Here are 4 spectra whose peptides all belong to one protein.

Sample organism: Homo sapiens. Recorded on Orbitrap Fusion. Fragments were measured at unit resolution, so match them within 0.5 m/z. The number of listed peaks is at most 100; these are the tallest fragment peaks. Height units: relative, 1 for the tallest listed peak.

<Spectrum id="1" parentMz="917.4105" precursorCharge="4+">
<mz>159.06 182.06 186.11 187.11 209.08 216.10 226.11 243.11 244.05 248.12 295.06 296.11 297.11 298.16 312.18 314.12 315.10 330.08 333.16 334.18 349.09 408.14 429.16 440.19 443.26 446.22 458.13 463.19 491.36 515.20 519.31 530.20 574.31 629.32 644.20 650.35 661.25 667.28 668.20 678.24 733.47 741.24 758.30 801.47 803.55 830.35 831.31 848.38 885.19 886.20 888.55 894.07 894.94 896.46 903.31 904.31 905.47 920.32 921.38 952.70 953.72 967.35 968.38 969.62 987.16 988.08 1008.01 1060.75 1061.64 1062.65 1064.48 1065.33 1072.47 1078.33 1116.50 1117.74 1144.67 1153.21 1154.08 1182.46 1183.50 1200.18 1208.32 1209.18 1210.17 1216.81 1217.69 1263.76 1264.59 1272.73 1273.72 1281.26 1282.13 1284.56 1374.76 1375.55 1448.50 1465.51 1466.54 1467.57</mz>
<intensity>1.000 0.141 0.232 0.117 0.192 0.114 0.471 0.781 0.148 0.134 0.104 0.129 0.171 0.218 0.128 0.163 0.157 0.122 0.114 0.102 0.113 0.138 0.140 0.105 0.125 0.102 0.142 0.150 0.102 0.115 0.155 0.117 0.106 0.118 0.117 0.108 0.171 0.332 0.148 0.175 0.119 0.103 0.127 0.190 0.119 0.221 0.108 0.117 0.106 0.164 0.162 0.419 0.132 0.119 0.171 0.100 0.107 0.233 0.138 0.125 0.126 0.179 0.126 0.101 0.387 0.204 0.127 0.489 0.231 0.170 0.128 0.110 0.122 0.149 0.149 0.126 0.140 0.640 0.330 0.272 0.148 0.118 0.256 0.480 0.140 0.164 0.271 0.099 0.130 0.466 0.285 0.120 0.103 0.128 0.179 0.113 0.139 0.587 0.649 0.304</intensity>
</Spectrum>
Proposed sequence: NQSQGYNQWQQGQFWGQK(+8)PWSQHYHQGYY [secure]
Identified fragments:
- imm W, 159.06
- y1, 182.06
- b2-NH3, 226.11
- b2, 243.11
- b3, 330.08
- b4-H2O, 440.19
- b4, 458.13
- b5, 515.20
- y4, 530.20
- b6-NH3, 661.25
- y5, 667.28
- y5 iso1, 668.20
- b6, 678.24
- y11^2, 733.47
- y12^2, 801.47
- y6, 830.35
- y6 iso1, 831.31
- y14^2, 894.07
- b8-NH3, 903.31
- b8-NH3 iso1, 904.31
- b8, 920.32
- b8 iso1, 921.38
- y7, 967.35
- y7 iso1, 968.38
- y15^2, 987.16
- y16^2, 1060.75
- y18^2, 1153.21
- y9, 1182.46
- y9 iso1, 1183.50
- y20^2, 1281.26
- y11, 1465.51
- y11 iso1, 1466.54

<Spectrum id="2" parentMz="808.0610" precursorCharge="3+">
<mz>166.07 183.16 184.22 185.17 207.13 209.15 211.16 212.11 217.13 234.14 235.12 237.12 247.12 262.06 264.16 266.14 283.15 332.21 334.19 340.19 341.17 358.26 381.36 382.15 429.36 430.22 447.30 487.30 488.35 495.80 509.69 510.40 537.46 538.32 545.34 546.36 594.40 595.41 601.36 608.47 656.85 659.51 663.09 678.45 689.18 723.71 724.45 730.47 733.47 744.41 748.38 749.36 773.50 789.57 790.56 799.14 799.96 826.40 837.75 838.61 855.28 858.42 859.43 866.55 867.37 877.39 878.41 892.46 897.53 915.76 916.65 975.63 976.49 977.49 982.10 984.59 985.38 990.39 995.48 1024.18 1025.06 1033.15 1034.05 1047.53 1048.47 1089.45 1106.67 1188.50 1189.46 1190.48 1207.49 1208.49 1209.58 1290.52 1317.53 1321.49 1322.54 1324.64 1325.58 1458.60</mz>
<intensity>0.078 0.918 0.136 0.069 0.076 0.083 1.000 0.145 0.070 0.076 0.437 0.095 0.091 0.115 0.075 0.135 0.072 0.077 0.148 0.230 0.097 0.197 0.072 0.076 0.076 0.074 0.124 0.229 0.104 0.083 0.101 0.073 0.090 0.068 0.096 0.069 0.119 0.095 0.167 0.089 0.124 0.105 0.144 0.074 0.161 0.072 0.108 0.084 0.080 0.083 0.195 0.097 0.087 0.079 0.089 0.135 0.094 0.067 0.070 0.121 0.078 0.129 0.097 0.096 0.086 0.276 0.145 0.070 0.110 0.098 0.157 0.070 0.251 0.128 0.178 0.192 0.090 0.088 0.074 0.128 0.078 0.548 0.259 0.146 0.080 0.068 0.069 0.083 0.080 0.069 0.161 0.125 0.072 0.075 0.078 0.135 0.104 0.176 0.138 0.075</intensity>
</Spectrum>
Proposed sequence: PLFPHVLC(cam)HNC(cam)AVEFNFGQK(+8) [secure]
Identified fragments:
- a2, 183.16
- b2, 211.16
- y2-NH3, 266.14
- y2, 283.15
- y3, 340.19
- b3, 358.26
- y4, 487.30
- y5, 601.36
- b10^2, 608.47
- b12^2, 723.71
- y6, 748.38
- y6 iso1, 749.36
- b13^2, 773.50
- b14^2, 837.75
- y14^2, 866.55
- y7, 877.39
- y7 iso1, 878.41
- y16-H2O^2, 975.63
- y8, 976.49
- y8 iso1, 977.49
- y16^2, 984.59
- y17^2, 1033.15
- y9, 1047.53
- y9 iso1, 1048.47
- y18^2, 1106.67
- y10, 1207.49
- y10 iso1, 1208.49
- y11, 1321.49
- y11 iso1, 1322.54
- y12, 1458.60

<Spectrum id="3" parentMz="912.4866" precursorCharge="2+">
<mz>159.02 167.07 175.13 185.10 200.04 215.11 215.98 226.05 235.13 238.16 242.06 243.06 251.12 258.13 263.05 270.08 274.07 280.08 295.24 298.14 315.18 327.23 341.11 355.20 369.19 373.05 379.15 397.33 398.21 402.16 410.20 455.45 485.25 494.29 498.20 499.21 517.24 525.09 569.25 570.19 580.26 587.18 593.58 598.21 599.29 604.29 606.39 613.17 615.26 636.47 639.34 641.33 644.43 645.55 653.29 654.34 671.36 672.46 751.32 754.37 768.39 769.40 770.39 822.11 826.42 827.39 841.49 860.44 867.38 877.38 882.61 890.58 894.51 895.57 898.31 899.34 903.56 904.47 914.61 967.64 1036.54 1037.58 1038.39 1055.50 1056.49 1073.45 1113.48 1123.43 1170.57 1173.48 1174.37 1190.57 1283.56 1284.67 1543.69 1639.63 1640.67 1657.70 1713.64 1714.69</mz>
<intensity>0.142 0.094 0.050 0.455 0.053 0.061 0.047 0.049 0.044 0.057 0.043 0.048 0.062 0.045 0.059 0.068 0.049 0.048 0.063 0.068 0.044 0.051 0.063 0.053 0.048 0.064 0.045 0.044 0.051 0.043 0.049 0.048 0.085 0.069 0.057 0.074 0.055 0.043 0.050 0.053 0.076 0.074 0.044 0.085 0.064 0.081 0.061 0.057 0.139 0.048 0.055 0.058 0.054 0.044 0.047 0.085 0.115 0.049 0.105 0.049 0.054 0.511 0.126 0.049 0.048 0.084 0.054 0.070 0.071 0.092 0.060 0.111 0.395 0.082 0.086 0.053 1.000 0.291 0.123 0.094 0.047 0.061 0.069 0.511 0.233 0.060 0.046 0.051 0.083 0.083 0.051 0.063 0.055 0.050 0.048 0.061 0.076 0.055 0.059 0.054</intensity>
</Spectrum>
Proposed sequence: R(+10)NFILDQTNVSAAAQR(+10) [secure]
Identified fragments:
- y1-H2O, 167.07
- y1, 185.10
- b2-H2O, 263.05
- y2-H2O, 295.24
- b3-H2O, 410.20
- y6, 613.17
- b5-H2O, 636.47
- b5, 654.34
- b6-H2O, 751.32
- b6, 769.40
- b6 iso1, 770.39
- y8, 826.42
- precursor-H2O^2, 903.56
- y10-H2O, 1037.58
- y10, 1055.50
- y10 iso1, 1056.49
- y11, 1170.57
- y12, 1283.56
- y12 iso1, 1284.67
- y14, 1543.69

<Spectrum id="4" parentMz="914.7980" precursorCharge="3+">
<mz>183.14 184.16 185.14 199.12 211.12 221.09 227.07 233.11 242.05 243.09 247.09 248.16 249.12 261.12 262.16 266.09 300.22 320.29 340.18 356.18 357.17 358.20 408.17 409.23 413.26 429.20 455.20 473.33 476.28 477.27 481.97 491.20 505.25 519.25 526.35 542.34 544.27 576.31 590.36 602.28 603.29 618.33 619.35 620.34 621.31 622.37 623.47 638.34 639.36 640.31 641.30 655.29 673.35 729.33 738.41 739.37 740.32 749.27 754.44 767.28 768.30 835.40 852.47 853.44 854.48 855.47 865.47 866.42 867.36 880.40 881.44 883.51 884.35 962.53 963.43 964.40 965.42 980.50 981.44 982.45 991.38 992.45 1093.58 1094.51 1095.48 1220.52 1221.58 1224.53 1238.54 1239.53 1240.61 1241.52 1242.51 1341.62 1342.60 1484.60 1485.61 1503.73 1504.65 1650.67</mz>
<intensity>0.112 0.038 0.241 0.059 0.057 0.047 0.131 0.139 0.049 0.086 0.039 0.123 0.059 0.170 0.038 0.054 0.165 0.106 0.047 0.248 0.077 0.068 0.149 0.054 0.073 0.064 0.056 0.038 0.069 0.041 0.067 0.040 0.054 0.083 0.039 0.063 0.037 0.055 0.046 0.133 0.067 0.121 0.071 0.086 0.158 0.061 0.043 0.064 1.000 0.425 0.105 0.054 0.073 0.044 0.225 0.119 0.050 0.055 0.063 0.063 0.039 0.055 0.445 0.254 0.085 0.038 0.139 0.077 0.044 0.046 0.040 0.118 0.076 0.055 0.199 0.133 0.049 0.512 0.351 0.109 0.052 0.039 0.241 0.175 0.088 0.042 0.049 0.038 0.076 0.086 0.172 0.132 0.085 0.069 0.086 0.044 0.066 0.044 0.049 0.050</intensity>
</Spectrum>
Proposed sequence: EK(+8)PYFPIPEEYTFIQNVPLEDR(+10) [secure]
Identified fragments:
- y1, 185.14
- b2-H2O, 248.16
- b2, 266.09
- y2, 300.22
- y5^2, 320.29
- y3, 429.20
- b4, 526.35
- y4, 542.34
- y5-H2O or y10^2, 621.31
- y5, 639.36
- y5 iso1, 640.31
- b5-H2O, 655.29
- b5, 673.35
- y6, 738.41
- y6 iso1, 739.37
- y7-NH3, 835.40
- y7, 852.47
- y7 iso1, 853.44
- b7-H2O, 865.47
- b7, 883.51
- b7 iso1, 884.35
- b8-NH3 or y8-NH3, 963.43
- y8 or b8, 980.50
- y9, 1093.58
- y9 iso1, 1094.51
- b10-H2O, 1220.52
- b10-NH3, 1221.58
- b10, 1238.54
- y20^2, 1239.53
- y10, 1240.61
- y10 iso1, 1241.52
- y11, 1341.62

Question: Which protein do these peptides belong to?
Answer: Heterogeneous nuclear ribonucleoprotein U (HNRNPU, Q00839).

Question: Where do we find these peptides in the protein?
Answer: PLFPHVLCHNCAVEFNFGQK (443-462), EKPYFPIPEEYTFIQNVPLEDR (463-484), RNFILDQTNVSAAAQR (575-590), NQSQGYNQWQQGQFWGQKPWSQHYHQGYY (797-825).

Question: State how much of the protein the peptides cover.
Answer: Covered: 87 of 825 residues = 11%.